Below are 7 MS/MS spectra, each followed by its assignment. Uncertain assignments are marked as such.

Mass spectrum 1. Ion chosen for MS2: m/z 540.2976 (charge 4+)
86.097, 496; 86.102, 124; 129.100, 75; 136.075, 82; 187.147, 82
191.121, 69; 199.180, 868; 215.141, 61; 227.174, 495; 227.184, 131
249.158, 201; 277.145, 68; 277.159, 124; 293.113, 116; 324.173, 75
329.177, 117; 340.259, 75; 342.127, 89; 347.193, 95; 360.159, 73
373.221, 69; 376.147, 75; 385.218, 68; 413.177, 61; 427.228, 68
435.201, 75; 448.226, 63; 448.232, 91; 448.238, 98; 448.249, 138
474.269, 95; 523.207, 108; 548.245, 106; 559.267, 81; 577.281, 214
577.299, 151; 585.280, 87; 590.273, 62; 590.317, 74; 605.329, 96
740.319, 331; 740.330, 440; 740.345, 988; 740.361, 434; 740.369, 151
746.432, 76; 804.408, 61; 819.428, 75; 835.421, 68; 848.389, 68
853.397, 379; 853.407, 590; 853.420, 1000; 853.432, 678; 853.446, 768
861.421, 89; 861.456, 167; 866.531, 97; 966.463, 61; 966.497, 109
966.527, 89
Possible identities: unassigned

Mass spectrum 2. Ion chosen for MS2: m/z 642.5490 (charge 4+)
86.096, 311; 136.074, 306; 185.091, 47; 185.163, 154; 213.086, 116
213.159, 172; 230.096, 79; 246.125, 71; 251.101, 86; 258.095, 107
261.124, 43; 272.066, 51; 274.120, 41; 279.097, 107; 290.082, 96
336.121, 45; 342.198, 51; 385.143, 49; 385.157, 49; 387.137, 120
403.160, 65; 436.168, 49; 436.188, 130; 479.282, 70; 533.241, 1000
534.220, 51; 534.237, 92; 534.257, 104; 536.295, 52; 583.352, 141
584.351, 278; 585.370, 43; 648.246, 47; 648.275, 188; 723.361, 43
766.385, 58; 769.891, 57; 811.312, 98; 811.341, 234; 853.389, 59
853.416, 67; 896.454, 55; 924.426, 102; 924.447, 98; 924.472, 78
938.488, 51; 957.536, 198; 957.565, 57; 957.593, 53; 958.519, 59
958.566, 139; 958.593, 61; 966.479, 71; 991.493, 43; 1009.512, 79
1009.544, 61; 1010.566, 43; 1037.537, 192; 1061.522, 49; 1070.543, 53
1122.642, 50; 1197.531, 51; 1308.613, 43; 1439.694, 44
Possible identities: unassigned

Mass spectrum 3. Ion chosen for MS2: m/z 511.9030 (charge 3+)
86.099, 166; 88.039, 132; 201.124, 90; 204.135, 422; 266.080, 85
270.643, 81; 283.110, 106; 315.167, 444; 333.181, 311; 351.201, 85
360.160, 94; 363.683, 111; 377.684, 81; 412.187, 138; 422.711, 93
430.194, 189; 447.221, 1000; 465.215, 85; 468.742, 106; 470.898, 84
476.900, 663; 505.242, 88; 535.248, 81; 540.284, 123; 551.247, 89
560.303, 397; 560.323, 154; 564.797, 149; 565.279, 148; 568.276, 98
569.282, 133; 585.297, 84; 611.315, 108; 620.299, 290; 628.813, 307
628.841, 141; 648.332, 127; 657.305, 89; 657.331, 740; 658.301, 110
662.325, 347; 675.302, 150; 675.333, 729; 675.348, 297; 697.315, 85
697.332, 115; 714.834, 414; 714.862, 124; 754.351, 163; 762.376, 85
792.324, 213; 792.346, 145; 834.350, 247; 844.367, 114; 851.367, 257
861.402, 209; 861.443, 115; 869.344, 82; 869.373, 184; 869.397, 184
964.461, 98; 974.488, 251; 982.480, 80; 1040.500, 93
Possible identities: unidentified

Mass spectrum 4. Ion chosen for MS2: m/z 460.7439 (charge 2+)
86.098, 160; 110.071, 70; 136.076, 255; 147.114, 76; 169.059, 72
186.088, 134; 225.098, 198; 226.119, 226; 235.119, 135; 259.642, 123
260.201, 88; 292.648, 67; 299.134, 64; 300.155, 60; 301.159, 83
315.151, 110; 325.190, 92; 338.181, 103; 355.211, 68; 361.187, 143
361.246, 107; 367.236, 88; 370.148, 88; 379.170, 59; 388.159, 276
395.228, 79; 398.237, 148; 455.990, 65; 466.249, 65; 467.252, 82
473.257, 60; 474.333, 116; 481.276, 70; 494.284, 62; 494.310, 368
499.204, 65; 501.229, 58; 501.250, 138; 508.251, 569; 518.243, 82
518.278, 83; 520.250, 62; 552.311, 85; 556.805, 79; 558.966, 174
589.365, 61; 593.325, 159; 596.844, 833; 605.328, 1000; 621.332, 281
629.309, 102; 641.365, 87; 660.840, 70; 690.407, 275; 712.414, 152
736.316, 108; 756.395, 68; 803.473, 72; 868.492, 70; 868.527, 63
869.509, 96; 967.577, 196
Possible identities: {"ETTDITIK": "favoured, 65%", "TETIDTLK": "outside chance, 25%"}
Fragment matches under the best match: 86.098 L/I immonium; 147.114 y1; 260.201 y2; 361.246 y3; 474.333 y4; 589.365 y5; 690.407 y6; 756.395 b7-H2O

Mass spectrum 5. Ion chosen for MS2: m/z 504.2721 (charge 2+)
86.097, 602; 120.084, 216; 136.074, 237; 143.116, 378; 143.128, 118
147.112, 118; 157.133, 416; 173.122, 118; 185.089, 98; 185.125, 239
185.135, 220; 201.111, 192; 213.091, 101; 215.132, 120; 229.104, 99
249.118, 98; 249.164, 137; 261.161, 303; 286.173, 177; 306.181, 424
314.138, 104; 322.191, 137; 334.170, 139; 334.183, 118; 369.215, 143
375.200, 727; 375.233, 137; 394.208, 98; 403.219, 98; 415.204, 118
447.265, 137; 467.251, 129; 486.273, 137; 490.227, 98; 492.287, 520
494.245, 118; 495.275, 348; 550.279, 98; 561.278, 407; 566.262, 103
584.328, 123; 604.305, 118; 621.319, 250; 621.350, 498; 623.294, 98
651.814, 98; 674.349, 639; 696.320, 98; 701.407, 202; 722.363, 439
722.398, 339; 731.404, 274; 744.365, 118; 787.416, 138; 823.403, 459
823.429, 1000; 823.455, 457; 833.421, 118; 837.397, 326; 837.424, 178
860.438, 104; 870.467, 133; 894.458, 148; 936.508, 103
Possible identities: no confident match

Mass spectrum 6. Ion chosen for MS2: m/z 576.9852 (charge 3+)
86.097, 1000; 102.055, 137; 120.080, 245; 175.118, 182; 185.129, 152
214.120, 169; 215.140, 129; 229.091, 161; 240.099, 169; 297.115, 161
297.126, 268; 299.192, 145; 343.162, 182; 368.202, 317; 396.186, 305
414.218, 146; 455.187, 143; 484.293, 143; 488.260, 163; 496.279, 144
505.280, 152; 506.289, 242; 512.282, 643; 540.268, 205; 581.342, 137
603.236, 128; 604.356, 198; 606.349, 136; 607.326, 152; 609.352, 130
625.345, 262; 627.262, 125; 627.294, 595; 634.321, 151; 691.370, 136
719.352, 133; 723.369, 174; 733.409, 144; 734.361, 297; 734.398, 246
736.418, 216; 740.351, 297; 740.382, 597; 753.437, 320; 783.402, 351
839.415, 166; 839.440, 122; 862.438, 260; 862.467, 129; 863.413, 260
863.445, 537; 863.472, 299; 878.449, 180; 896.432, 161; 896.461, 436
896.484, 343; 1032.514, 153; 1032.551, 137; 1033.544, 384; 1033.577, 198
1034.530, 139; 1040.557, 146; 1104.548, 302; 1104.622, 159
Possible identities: no confident match

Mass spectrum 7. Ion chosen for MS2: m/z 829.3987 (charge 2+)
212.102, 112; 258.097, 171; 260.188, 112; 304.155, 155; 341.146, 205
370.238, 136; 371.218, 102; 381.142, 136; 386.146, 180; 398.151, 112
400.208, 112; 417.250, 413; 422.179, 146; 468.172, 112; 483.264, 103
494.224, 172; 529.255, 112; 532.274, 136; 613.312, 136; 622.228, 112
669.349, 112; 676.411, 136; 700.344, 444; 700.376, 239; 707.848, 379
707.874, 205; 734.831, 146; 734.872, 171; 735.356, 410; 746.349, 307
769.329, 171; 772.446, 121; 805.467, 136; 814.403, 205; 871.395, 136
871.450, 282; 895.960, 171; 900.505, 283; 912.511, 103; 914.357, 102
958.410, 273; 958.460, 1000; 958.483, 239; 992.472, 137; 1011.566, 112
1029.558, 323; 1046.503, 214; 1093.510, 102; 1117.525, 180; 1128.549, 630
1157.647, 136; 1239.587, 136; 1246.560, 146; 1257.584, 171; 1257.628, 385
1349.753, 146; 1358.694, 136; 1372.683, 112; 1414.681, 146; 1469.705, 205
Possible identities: {"ENPC[Carbamidomethyl]QEQGDVIQIK": "uncertain, 55%"}
Fragment matches: 341.146 b3; 371.218 y3-NH3; 707.848 y12 2+; 772.446 y7; 900.505 y8; 1029.558 y9; 1414.681 y12

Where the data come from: This one is from Homo sapiens. Protease: trypsin. For these measurements the instrument was TripleTOF 5600.